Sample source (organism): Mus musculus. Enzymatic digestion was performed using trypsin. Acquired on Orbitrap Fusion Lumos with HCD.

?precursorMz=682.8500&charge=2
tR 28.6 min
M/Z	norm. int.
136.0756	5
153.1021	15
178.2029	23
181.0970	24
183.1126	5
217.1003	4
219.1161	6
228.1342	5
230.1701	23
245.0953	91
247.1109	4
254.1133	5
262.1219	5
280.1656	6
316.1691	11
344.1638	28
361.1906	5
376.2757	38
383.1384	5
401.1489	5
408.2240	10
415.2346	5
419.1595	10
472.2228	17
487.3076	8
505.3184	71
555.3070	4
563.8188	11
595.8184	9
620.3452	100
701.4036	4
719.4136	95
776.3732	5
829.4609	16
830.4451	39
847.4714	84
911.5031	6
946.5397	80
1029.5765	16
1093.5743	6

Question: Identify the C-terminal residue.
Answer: Residue: lysine (K).

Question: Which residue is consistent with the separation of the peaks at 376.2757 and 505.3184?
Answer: The residue mass of glutamate (E) is 129.0426, which matches the gap of 129.0427.

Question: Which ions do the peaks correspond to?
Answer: 217.1003 is int PM(+15.99)-CO, 219.1161 is int M(+15.99)V-CO, 228.1342 is int VQ, 230.1701 is cleaved tag, 245.0953 is int PM(+15.99), 247.1109 is int M(+15.99)V, 254.1133 is b3-H2O, 344.1638 is int PM(+15.99)V, 376.2757 is y1, 401.1489 is b4-H2O, 415.2346 is y5-H2O 2+, 419.1595 is b4, 472.2228 is int PM(+15.99)VQ, 487.3076 is y2-H2O, 505.3184 is y2, 563.8188 is y8-CH4SO 2+, 595.8184 is y8 2+, 620.3452 is y3, 701.4036 is y4-H2O, 719.4136 is y4, 829.4609 is y5-H2O, 830.4451 is y5-NH3, 847.4714 is y5, 946.5397 is y6, 1029.5765 is y7-CH4SO, 1093.5743 is y7

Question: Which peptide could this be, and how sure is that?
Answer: SSPM(+15.99)VQVDEK(+229.16)
Estimated probability: 99%
Alternatives: none